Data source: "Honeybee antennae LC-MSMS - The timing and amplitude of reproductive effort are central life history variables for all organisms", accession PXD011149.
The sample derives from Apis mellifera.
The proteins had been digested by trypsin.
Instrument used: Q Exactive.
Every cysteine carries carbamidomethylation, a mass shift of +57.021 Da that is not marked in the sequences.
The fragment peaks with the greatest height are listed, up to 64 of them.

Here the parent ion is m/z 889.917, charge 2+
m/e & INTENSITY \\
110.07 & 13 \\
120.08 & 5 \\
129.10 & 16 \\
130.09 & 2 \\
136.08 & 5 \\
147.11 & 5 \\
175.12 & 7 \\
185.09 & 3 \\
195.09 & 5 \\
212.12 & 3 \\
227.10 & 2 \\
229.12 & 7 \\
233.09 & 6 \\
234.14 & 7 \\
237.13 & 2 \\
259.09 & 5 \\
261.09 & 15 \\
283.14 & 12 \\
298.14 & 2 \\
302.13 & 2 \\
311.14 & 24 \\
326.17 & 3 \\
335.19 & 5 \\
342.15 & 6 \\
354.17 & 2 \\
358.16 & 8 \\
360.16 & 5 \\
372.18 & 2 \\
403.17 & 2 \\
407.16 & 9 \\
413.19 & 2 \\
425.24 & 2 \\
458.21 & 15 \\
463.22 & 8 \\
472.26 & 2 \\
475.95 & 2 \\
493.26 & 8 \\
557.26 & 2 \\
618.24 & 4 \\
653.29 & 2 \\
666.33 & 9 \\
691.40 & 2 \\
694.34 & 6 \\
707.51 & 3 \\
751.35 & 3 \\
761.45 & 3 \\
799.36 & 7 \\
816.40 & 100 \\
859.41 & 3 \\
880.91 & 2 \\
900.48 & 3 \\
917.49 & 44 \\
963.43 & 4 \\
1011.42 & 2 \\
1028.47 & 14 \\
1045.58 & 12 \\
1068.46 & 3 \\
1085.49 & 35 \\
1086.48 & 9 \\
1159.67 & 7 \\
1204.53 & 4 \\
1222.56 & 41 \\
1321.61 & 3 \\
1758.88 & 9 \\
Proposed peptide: FYFVHGPDPNSQTNR
Match confidence: high
Formula: C80H111N23O24; Matched intensity: 57%; Protein: Apolipophorins (LOC408961, A0A7M7SQ18); Order not fixed by the main ion series: F1-Y2, P7-D8, P9-N14
Assigned peaks:
- y(1) +R, 175.12
- y(7), 816.40
- y(9) +PD, 1028.47
- y(10) +G, 1085.49
- y(11) +H, 1222.56
- y(12) +V, 1321.61
- b(2) +FY, 311.14
- b(3) +F, 458.21
- b(5) +VH, 694.34
- b(6) +G, 751.35
- b(8) +PD, 963.43
- y(7)-17, 799.36
- y(10)-17, 1068.46
- y(11)-18, 1204.53
- a(2), 283.14
- p-18^2+, 880.91
- int HG, 195.09
- int VH, 237.13
- int HGPD, 407.16
- H immonium, 110.07
- F immonium, 120.08
- Y immonium, 136.08
Likely interfering peptide: EMVEELKPEVVSATSK, 2+, precursor 888.46. Ions: y(1) 147.11, y(2) 234.14, b(2) 261.09, y(3) 335.19, b(3) 360.16, y(5) 493.26, y(7) 691.40, y(9) 917.49